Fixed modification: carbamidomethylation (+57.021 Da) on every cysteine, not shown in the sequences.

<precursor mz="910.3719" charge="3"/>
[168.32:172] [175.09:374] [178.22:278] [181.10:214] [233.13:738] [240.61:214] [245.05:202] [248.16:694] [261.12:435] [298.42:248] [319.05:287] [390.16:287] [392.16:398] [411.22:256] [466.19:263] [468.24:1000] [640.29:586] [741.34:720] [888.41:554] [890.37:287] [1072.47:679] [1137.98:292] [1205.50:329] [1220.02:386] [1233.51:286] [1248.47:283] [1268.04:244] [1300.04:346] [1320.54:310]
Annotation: 248.16: y2, 411.22: y3, 468.24: y4, 640.29: y6, 741.34: y7, 888.41: y8, 181.10: b2-CH4SO, 390.16: internal-PYE
Sequences that fit:
1. M[+15.9949]PYEAM[+15.9949]DRGDNIDDWFTGDGYTK | medium, 70%
2. MPYEAM[+15.9949]DRGDNIDDW[+15.9949]FTGDGYTK | very low, 15%
The doubt is over which residue is modified.
From protein: GldM (gldM, A5FIT0); Residues: 113-135; Organism: Flavobacterium johnsoniae

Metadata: Sample: Flavobacterium johnsoniae UW101. The sample: strain: UW101; extract: SDS-PAGE gel bands, trypsin digest. Proteins were cut into peptides with trypsin. Instrument | Orbitrap Fusion Lumos.